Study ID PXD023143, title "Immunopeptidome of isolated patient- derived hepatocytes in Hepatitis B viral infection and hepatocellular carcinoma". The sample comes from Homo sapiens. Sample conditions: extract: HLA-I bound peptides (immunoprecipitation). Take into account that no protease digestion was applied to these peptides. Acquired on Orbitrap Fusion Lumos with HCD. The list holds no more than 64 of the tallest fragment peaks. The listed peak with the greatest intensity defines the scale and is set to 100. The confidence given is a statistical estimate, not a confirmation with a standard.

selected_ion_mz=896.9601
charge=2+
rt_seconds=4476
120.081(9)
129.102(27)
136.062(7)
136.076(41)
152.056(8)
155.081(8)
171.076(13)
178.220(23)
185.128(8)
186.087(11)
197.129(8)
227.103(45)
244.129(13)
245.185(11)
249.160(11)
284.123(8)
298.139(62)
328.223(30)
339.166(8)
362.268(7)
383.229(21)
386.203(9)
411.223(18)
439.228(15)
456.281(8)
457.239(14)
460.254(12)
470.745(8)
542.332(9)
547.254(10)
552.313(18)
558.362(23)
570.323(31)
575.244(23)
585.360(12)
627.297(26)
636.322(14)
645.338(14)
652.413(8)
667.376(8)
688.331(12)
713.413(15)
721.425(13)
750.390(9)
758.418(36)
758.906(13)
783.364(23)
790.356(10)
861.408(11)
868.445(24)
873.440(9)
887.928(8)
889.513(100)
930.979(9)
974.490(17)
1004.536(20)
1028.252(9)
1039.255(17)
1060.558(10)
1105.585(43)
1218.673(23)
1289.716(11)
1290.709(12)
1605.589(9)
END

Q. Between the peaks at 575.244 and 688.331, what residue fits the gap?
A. The distance between the peaks is 113.087, which fits the residue mass of leucine or isoleucine (L/I), 113.084.

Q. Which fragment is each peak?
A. 245.185 [y2], 558.362 [y5], 721.425 [y6], 889.513 [y8], 1004.536 [y9], 1105.585 [y10], 1218.673 [y11], 1289.716 [y12], 758.418 [y14^2], 868.445 [y16^2], 575.244 [b6], 688.331 [b7], 547.254 [a6], 284.123 [internal DPA], 298.139 [internal PEA], 411.223 [internal PEAI], 460.254 [internal PAYK], 627.297 [internal PEAITD], 645.338 [internal PAYKGQ], 136.076 [Y immonium], 1290.709 [y12 13C]

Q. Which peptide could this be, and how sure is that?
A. GGYPEAITDPAYKGQIL
Confidence in the match: 99%

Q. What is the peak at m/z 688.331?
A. Peak m/z 688.331 -> b7: the first 7 residues (GGYPEAI), charge 1+.